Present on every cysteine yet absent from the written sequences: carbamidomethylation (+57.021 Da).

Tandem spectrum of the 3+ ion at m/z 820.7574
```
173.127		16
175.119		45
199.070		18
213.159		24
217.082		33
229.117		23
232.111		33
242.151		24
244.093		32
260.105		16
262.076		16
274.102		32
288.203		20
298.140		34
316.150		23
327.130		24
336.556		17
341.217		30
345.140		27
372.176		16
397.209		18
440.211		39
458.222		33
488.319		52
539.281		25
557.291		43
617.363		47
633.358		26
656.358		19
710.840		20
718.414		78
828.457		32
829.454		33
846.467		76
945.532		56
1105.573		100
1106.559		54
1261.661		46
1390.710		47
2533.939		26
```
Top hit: TDGALVVVDTVEGVCVQTETVLR
Reliability: 99%
Chemical formula: C104H178N28O38S
Monoisotopic mass: 2459.2578 Da
Mass error: -3.0 ppm
Intensity explained: 85%
Bonds covered: 16 of 22
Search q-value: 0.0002
Organism: Madurella mycetomatis
Order not fixed by the main ion series: T1-D2, V8-V11, G13-V14, T20-V21
Assigned peaks:
```
173.127		16 ?
175.119		45 y1
199.070		18 b2-H2O
213.159		24 internal LV
217.082		33 b2
229.117		23 internal VE
232.111		33 internal VC-CO
242.151		24 internal GAL
244.093		32 internal DGA
260.105		16 internal VC
262.076		16 ?
274.102		32 b3
288.203		20 y2
298.140		34 internal VDT-H2O
316.150		23 internal VDT
327.130		24 b4-H2O
336.556		17 ?
341.217		30 internal GALV
345.140		27 b4
372.176		16 ?
397.209		18 ?
440.211		39 b5-H2O
458.222		33 b5
488.319		52 y4
539.281		25 b6-H2O
557.291		43 b6
617.363		47 y5
633.358		26 ?
656.358		19 b7
710.840		20 ?
718.414		78 y6
828.457		32 y7-H2O
829.454		33 y7-NH3
846.467		76 y7
945.532		56 y8
1105.573		100 y9
1106.559		54 ?
1261.661		46 y11
1390.710		47 y12
2533.939		26 ?
```

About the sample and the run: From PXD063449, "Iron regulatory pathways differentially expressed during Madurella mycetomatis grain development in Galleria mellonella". Taxon: Madurella mycetomatis. Recorded for this sample: strain: MM55; material: mycelia; treatment: iron limitation; time: 7 days; medium: iron-deplete yeast nitrogen base with glucose and glutamine, pH 6.5; extract: SDS lysate, FASP tryptic digest. The proteins had been digested by trypsin. MS2 spectra: HCD, acquired on Q Exactive.